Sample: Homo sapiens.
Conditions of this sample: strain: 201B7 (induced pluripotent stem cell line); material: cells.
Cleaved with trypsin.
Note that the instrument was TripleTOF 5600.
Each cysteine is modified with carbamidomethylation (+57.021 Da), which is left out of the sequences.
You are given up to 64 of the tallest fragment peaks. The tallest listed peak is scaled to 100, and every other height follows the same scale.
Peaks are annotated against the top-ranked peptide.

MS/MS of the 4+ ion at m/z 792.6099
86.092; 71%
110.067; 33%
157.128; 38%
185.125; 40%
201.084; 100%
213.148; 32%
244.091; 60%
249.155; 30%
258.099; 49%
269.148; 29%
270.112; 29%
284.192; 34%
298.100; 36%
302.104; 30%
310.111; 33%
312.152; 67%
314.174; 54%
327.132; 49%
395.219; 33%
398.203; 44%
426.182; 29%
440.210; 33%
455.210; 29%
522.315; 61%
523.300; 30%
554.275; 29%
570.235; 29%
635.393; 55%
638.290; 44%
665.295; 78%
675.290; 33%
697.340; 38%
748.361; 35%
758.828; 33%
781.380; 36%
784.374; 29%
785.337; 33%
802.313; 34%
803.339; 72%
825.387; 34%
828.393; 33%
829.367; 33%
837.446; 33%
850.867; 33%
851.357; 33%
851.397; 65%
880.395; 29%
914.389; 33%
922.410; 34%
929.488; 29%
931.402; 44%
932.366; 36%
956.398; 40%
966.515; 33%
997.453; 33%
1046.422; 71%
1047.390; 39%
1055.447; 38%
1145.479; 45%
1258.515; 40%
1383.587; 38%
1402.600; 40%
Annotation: {"y5": 665.295, "y7 +EH": 931.402, "y8 +D": 1046.422, "y9 +V": 1145.479, "y11 +EQ": 1402.600, "y12 2+ +N": 758.828, "y14 2+ +LA": 850.867, "y19 3+": 748.361, "b2 +EA": 201.084, "b3 +L": 314.174, "b7": 828.393, "y13-H2O 2+": 785.337}
Peptide: EALVNWDPVDQTVLANEQVDEHGCSWR (90%)
Mods: only the fixed ones
Chemical formula: C136H203N39O47S
Calculated monoisotopic mass: 3166.4414 Da
Error: -9.8 ppm
Explained intensity: 24%
Protein: Leucine--tRNA ligase, mitochondrial (LARS2, Q15031)
Residues whose order the peaks leave open: E1-A2, V4-D7, V9-V13, L14-A15, E17-Q18, E21-H22, G23-R27